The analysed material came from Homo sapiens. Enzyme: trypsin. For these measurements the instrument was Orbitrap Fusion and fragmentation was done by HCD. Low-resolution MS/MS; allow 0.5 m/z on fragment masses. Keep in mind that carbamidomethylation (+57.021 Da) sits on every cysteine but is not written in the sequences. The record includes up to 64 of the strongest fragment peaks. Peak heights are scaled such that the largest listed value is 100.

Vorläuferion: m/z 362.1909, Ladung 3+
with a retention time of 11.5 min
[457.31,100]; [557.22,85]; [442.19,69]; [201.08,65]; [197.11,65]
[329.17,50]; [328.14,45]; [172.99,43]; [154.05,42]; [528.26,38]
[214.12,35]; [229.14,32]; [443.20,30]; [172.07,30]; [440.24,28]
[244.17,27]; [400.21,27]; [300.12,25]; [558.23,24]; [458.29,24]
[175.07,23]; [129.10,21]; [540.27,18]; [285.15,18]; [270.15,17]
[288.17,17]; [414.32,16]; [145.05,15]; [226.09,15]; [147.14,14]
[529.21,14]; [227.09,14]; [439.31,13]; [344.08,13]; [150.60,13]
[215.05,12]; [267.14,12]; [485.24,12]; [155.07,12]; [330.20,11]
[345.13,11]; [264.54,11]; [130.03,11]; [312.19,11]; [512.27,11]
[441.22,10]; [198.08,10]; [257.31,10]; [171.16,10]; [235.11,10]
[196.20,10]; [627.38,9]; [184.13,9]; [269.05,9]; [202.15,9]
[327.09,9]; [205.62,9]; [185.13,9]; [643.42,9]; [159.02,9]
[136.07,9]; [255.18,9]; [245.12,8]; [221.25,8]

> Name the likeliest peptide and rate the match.
(ac)-MLGGAGGGPGLR (near certain)

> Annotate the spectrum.
175.07 -> y1; 288.17 -> y2; 344.08 -> b3; 442.19 -> y4; 643.42 -> b8

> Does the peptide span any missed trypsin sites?
It has none.